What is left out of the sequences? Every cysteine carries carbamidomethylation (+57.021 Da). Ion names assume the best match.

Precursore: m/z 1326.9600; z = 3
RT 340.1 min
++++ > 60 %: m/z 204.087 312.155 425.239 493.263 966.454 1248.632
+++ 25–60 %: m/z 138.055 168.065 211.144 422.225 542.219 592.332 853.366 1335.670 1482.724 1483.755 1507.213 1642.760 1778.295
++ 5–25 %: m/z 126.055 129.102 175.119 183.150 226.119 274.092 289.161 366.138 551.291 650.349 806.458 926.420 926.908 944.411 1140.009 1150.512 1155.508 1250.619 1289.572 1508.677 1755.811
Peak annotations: 129.102: y(1)-H2O, 183.150: a(2), 211.144: b(2), 226.119: internal PQ, 312.155: internal PVD, 422.225: y(4), 425.239: b(4), 493.263: y(5), 542.219: internal PQSND, 592.332: y(6), 650.349: b(6), 806.458: y(8), 926.420: b(17)++, 966.454: b(9), 1248.632: y(12), 1335.670: y(13), 1482.724: y(14), 1507.213: y(27)++, 1642.760: y(15)
Top candidate: IPVDPQSNDPSQSDKQDVLCLCFSPSEETLVASTSK
Match probability: 90%
Modifications: only the fixed ones
Monoisotopic mass: 3977.8510 Da
Precursor mass error: +1.8 ppm
Backbone bonds with an ion: 13 of 35
From protein: Cilia- and flagella-associated protein 57 (CFAP57, Q96MR6)
Residues whose order the peaks leave open: I1-P2, V3-D4, P5-Q6, S7-D9, P10-D17, V18-L21, P25-E28, T29-L30, S33-K36

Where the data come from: Biological source: Homo sapiens. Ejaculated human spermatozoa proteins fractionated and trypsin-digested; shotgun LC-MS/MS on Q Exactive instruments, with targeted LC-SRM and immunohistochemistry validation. Recorded for this sample: material: ejaculated spermatozoa. Proteolysis: trypsin. Fragmentation: HCD.